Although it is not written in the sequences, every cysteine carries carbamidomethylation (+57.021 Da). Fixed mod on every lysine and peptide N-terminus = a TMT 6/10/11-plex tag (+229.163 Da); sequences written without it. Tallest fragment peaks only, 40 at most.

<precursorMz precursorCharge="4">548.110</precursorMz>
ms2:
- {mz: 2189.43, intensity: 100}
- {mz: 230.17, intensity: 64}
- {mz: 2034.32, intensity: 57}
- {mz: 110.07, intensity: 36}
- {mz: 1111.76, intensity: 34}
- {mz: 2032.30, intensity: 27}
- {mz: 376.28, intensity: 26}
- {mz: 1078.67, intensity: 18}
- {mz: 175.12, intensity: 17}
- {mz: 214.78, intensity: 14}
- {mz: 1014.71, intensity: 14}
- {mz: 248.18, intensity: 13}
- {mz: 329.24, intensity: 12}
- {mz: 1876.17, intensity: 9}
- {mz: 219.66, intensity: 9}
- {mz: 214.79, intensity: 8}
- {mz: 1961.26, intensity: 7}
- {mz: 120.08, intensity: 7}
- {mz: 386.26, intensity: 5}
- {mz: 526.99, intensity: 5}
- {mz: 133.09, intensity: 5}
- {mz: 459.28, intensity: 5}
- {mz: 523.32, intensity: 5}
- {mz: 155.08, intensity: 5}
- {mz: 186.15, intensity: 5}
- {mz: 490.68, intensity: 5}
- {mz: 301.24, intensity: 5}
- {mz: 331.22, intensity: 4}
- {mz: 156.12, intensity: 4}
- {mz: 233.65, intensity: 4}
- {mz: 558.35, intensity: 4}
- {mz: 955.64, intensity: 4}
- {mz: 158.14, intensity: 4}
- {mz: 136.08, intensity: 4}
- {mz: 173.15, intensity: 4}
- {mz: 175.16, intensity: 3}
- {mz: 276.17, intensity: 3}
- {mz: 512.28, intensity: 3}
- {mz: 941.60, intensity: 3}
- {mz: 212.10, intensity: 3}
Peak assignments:
mz,ion
376.28,y1 +K
1014.71,y5
1111.76,y6 +P
331.22,b1 +T
459.28,b2 +Q
558.35,b3 +V
1078.67,b5 +YK
2189.43,prec
136.08,immonium Y
230.17,cleaved tag
Best match: TQVYKPPALKK, confident
PTMs: only the fixed ones
Molecular formula: C92[13C]16H181N19[15N]4O23
Calculated mass: 2188.4119 Da
Bonds covered: 6 of 10
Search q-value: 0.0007
Protein match: Zinc finger C2HC domain-containing protein 1A (ZC2HC1A, Q96GY0)
Position in protein: 166-176
Species: Homo sapiens
Measured neutral mass: 2188.411 Da

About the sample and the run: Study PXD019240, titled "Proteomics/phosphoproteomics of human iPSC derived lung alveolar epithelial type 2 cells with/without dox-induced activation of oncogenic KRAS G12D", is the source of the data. The sample material stems from Homo sapiens. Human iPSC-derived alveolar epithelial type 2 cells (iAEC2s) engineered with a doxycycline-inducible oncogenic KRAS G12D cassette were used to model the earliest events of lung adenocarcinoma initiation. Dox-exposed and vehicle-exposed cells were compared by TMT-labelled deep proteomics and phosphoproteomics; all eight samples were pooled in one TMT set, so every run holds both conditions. Sample details: strain: iPSC line with NKX2-1 GFP and SFTPC tdTomato reporters; material: iPSC-derived alveolar epithelial type 2 cells; genotype: doxycycline-inducible KRAS G12D in AAVS1; extract: whole proteome; tmt mix: doxycycline vs vehicle. Enzymatic digestion was performed using trypsin. Source instrument: Q Exactive HF-X. The software merged each recognised isotope cluster into one peak at charge 1.